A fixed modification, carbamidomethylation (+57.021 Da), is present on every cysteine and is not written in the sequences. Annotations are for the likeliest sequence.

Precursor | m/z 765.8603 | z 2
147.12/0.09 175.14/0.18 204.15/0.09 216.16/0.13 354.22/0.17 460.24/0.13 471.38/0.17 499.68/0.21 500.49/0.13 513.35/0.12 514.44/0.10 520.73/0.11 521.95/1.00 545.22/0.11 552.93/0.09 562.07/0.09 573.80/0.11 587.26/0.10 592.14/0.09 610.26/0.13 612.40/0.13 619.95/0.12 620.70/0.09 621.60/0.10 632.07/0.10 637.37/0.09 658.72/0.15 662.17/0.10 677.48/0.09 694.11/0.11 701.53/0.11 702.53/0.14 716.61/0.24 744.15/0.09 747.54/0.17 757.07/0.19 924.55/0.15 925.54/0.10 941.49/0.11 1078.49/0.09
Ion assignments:
y1 175.14
b2 216.16
y3 460.24
y8(2+) or b5-H2O 471.38
y9(2+) 521.95
b8 744.15
prec-H2O(2+) 757.07
b10-H2O or y8-NH3 924.55
y8 941.49
Suggested sequence: SQSADTPGPTERER - 0.90
Modifications: none
Formula: C60H99N21O26
Monoisotopic mass: 1529.7070 Da
Precursor mass error: -0.6 ppm
Intensity explained: 37%
Source protein: Homer protein homolog 3 (Homer3, Q99JP6)
Residues: 157-170
Neutral mass: 1529.706 Da
Stretches of unproven order: S1-Q2, S3-D5, P7-G8, P9-E11, R12-E13

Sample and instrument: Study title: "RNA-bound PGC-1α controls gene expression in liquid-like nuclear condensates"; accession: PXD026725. Taxonomy: Mus musculus. The study asks how the C-terminal domain of the transcriptional coactivator PGC-1α binds RNA and assembles protein complexes in muscle cells. Recombinant His-tagged PGC-1α CTD was used to pull down interacting proteins from C2C12 myotube nuclear extracts, with or without RNase treatment, against no-bait controls; TMT proteomics was also performed. Protease used: trypsin. The fragment scans are low resolution (about ±0.5 m/z).